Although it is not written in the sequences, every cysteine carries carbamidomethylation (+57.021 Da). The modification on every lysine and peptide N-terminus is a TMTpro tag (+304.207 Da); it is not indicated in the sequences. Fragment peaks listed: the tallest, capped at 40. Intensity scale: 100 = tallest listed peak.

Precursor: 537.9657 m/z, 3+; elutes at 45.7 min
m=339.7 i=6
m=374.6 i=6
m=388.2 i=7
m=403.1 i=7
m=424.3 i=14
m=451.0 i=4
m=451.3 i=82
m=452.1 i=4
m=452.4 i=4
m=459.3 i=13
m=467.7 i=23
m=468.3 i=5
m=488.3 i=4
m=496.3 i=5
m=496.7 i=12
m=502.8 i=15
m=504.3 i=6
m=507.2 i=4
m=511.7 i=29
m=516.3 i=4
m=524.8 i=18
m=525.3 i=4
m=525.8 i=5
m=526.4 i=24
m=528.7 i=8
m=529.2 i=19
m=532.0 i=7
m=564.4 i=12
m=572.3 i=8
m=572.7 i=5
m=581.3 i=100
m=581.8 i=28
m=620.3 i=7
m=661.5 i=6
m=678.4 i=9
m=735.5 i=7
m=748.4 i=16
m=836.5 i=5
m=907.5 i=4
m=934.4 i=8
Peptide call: DAEQGENLK (99%)
Modified residues: only the fixed ones; Elemental formula: C56[13C]14H116N14[15N]4O24; Theoretical neutral mass: 1610.8761 Da; Protein's organism: Streptomyces formicae
Peak labels: y5-NH3^2 or y5-H2O^2 at 424.3, y1 at 451.3, b6^2 at 467.7, y6^2 at 496.7, b7^2 at 524.8, y2 at 564.4, b8-H2O^2 at 572.3, b8^2 at 581.3, b3 at 620.3, y3-NH3 at 661.5, y3 at 678.4, b4 at 748.4, b6 at 934.4

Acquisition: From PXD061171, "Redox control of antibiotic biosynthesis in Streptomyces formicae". The sample material stems from Streptomyces formicae. The sample was digested using trypsin. Mass spectrometer Orbitrap Eclipse, fragmentation CID. MS2 resolution: low (0.5 m/z tolerance).